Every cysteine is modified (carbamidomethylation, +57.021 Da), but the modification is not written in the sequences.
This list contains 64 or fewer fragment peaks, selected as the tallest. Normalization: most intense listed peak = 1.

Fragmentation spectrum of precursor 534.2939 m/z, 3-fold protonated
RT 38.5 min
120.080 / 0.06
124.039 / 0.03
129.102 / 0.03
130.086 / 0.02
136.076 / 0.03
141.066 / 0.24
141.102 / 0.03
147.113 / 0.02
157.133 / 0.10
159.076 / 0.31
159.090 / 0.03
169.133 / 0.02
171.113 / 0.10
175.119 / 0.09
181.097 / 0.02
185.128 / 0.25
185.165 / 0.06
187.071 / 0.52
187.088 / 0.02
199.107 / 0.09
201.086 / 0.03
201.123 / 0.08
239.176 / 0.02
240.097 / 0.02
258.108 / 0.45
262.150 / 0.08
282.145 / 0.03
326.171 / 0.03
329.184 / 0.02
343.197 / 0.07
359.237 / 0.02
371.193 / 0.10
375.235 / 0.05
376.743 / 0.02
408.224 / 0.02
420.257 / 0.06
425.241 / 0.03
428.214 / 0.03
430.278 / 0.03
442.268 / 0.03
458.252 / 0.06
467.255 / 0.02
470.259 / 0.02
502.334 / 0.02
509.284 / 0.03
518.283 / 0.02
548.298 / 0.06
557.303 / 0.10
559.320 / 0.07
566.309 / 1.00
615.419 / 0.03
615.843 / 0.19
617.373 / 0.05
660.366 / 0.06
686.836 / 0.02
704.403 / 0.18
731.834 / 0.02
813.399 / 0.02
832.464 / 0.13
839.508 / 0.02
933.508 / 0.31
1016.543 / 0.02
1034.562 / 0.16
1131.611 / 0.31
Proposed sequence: GEALVPTTQSK[GG]LSR (99%)
Molecular formula: C67H117N21O24; Mass error: +1.1 ppm; Backbone bonds with an ion: 12 of 13; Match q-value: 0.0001; Protein match: WD repeat and FYVE domain-containing protein 3 (Wdfy3, Q6VNB8); Protein positions: 2261-2274; Order taken from the database: G1-E2
What each peak is: internal AL-CO at 157.133, a2+ at 159.076, internal PT-CO at 171.113, y1+ at 175.119, internal PT-H2O at 181.097, internal AL at 185.128, b2+ at 187.071, internal PT at 199.107, internal EA at 201.086, internal LS at 201.123, b3-H2O+ at 240.097, b3+ at 258.108, y2+ at 262.150, a4+ at 343.197, b4+ at 371.193, y3+ at 375.235, y6-NH3++ at 408.224, internal PTTQ at 428.214, a5+ at 442.268, y7-H2O++ at 458.252, y7++ at 467.255, b5+ at 470.259, y9-H2O++ at 557.303, y9++ at 566.309, y10++ at 615.843, y4+ at 617.373, y5+ at 704.403, y6+ at 832.464, y7+ at 933.508, y8-H2O+ at 1016.543, y8+ at 1034.562, y9+ at 1131.611

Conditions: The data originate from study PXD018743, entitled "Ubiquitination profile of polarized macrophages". The specimen is from Mus musculus. Sample conditions: material: macrophages; treatment: vehicle (PBS); extract: K-ε-GG ubiquitin remnant peptide enrichment. The peptides result from digestion with trypsin. These are HCD spectra acquired on Q Exactive.